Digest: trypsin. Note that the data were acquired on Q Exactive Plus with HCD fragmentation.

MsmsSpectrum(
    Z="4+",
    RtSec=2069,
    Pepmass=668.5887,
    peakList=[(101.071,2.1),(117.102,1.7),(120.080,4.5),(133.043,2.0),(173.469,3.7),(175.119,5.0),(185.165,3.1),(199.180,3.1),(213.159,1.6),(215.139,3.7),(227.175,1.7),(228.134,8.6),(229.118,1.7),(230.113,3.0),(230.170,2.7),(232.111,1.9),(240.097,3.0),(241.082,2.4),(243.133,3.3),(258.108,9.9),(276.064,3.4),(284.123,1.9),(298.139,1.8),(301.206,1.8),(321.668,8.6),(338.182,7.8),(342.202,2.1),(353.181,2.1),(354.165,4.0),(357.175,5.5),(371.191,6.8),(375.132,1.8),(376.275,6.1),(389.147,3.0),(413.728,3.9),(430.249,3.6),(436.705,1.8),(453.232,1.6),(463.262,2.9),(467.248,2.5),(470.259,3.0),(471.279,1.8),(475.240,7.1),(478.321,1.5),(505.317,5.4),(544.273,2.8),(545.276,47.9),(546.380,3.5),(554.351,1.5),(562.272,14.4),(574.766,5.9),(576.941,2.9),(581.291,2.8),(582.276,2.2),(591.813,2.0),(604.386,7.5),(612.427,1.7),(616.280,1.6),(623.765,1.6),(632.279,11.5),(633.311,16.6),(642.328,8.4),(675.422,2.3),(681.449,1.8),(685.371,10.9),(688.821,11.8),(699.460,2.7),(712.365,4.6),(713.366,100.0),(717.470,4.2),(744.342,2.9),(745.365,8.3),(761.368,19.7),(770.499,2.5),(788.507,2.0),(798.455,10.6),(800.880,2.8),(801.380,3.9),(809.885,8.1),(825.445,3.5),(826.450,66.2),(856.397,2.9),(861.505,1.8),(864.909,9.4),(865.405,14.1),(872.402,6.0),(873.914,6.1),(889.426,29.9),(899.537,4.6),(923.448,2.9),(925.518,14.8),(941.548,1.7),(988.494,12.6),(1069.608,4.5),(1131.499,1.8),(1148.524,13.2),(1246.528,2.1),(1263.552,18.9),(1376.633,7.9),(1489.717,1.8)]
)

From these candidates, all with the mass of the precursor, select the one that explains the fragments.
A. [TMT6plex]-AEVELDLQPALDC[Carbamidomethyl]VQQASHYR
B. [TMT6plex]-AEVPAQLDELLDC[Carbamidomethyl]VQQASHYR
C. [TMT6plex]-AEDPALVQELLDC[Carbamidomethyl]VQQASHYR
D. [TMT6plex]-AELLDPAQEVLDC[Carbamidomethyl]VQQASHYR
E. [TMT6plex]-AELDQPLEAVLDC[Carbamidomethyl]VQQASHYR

C fits best. Matched b and y ions stand at 16 for A, 19 for B, 26 for C, 16 for D and 16 for E.

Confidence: very high, 99%
Interpreted peaks:
713.366,b5
826.450,b6
545.276,b3
889.426,y7
761.368,y6
1263.552,y10
633.311,y5
925.518,b7
562.272,y4
865.405,y14-NH3(2+)
1148.524,y9
988.494,y8
688.821,y11(2+)
632.279,y10(2+)
685.371,a5
798.455,a6
258.108,int. QE
864.909,y14-H2O(2+)
228.134,int. VQ
642.328,b4
745.365,y12(2+)
809.885,y13(2+)
1376.633,y11
338.182,y2
475.240,y3
371.191,int. QEL
873.914,y14(2+)
872.402,y7-NH3
574.766,y9(2+)
357.175,int. VQE
175.119,y1
801.380,y13-H2O(2+) 13C
215.139,int. EL-CO
430.249,b2
276.064,int. DC[Carbamidomethyl]
243.133,int. EL
185.165,int. LV-CO
199.180,int. LL-CO
389.147,int. LDC[Carbamidomethyl]
470.259,int. LVQE
240.097,int. QE-H2O
230.113,int. QE-CO
923.448,y15(2+)
744.342,y6-NH3
800.880,y13-H2O(2+)
230.170,tag ion
353.181,int. QEL-H2O
1246.528,y10-NH3
342.202,int. LLD
101.071,imm. Q
133.043,imm. C(cam)
284.123,int. DPA
1489.717,y12
301.206,b1
436.705,y7-NH3(2+)
375.132,int. DC[Carbamidomethyl]V
1131.499,y9-NH3
229.118,int. LD
227.175,int. LL
213.159,int. LV
623.765,y10-NH3(2+)
616.280,y5-NH3